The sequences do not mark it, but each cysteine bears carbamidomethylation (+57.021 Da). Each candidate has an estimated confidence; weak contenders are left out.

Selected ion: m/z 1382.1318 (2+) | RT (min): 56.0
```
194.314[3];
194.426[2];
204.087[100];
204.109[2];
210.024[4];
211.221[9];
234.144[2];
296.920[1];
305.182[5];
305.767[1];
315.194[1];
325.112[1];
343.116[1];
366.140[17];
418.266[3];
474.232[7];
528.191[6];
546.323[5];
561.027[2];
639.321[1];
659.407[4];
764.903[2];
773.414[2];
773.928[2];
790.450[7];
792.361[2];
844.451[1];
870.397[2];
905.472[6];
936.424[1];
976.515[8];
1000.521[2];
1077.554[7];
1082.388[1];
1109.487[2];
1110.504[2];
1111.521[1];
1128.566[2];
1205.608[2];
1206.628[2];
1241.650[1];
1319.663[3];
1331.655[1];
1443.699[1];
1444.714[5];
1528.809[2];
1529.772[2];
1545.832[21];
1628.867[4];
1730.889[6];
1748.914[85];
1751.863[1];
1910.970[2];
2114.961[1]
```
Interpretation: ILN[+1216.4229]QTADMLQLASK selected as M+1 [strong]
Formula: C112H192N20O57S | Intensity explained: 79% | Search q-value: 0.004 | Protein: Angiopoietin-related protein 2 (ANGPTL2, Q9UKU9) | Protein's organism: Homo sapiens | Precursor neutral mass: 2762.249 Da (M+1 peak) | Residues the ladder does not order: S13-K14
Assignments: 204.087 ox HexNAc; 1748.914 Y1; 1545.832 Y0; 366.140 ox HexHexNAc; 976.515 y(9); 1077.554 y(10); 790.450 y(7); 905.472 y(8); 528.191 ox Hex2HexNAc; 305.182 y(3); 546.323 y(5); 659.407 y(6); 1319.663 y(12); 418.266 y(4); 1205.608 y(11); 1128.566 b(10); 773.414 y(7)-NH3; 1000.521 b(9); 234.144 y(2); 870.397 b(8)-NH3; 1241.650 b(11)

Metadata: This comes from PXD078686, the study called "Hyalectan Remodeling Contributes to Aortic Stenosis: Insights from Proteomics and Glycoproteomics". The specimen is from Homo sapiens. Sample conditions: material: aortic valve leaflet; extract: 4 M guanidine hydrochloride extract (core matrisome), deglycosylated. Protease: trypsin. The peptide ions were fragmented by HCD; the mass spectrometer was Q Exactive HF.